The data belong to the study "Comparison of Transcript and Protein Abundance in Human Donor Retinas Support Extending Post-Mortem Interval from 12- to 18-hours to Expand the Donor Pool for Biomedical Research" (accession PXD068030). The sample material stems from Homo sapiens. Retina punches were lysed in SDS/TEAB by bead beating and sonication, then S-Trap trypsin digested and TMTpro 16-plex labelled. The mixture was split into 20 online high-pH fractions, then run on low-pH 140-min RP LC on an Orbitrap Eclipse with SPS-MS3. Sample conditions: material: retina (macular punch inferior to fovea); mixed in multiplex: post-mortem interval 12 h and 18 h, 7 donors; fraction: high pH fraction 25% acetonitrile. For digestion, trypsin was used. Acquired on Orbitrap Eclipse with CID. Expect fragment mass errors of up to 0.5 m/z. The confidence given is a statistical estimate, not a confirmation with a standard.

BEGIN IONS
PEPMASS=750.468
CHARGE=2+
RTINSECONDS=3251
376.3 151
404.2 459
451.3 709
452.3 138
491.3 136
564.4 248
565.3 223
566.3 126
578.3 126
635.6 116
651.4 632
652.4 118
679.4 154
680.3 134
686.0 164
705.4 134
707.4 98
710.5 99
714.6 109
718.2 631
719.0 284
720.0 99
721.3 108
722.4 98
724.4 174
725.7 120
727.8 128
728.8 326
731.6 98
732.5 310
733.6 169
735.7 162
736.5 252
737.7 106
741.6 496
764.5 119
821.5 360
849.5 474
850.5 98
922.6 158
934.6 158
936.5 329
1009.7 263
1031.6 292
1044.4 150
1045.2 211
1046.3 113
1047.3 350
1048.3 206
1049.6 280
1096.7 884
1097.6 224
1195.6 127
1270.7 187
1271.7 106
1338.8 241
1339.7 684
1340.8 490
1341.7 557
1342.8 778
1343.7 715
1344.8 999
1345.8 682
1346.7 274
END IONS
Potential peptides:
1. [+304.2071]-VSSTGLSLK[+304.2071] (confident, 99%)
Molecular formula: C54[13C]14H120N12[15N]4O20; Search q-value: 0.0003; Source protein: Alpha-internexin (INA, Q16352); Protein positions: 439-447; Taxon: Homo sapiens; Precursor neutral mass: 1498.921 Da; Order not fixed by the main ion series: none
Peaks accounted for: [(376.3, "a1"), (404.2, "b1"), (451.3, "y1"), (452.3, "y1 13C"), (491.3, "b2"), (564.4, "y2"), (578.3, "b3"), (651.4, "y3"), (652.4, "y3 13C"), (679.4, "b4"), (736.5, "b5"), (737.7, "b5 13C"), (741.6, "prec-H2O(2+)"), (764.5, "y4"), (821.5, "y5"), (849.5, "b6"), (850.5, "b6 13C"), (922.6, "y6"), (936.5, "b7"), (1009.7, "y7"), (1031.6, "b8-H2O"), (1049.6, "b8"), (1096.7, "y8"), (1097.6, "y8 13C")]